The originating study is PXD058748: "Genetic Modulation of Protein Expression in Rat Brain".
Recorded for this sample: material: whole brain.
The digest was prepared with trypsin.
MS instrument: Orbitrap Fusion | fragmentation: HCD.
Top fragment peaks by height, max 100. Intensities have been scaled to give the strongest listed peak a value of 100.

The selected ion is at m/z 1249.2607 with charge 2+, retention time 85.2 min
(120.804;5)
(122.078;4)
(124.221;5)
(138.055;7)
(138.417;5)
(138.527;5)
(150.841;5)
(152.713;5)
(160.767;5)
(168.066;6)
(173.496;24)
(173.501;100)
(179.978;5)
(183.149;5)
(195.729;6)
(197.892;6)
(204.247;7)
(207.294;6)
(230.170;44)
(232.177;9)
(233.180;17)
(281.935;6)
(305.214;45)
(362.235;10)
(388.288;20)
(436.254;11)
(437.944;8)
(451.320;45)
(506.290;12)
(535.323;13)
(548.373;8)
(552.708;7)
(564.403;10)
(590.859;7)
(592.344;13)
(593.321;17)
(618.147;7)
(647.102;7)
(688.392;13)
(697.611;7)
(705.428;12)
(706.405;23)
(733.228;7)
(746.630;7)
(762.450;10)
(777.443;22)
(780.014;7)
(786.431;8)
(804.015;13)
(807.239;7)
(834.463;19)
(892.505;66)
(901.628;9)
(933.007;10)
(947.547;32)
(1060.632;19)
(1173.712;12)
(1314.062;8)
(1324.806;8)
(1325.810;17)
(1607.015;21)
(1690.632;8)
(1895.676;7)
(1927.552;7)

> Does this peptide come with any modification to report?
Yes. Modification(s): a TMTpro tag on the N-terminus, a TMTpro tag on K11 and a TMTpro tag on K16.

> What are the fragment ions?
[(451.320, "y1"), (892.505, "y5"), (1324.806, "y6"), (362.235, "b1"), (506.290, "b3"), (593.321, "b4"), (706.405, "b5"), (777.443, "b6"), (834.463, "b7"), (947.547, "b8"), (1060.632, "b9"), (1173.712, "b10"), (688.392, "b5-H2O"), (305.214, "whole tag")]

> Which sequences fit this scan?
* (tmtpro)-GGSSIAGLLLK(tmtpro)PTNEK(tmtpro) (99%)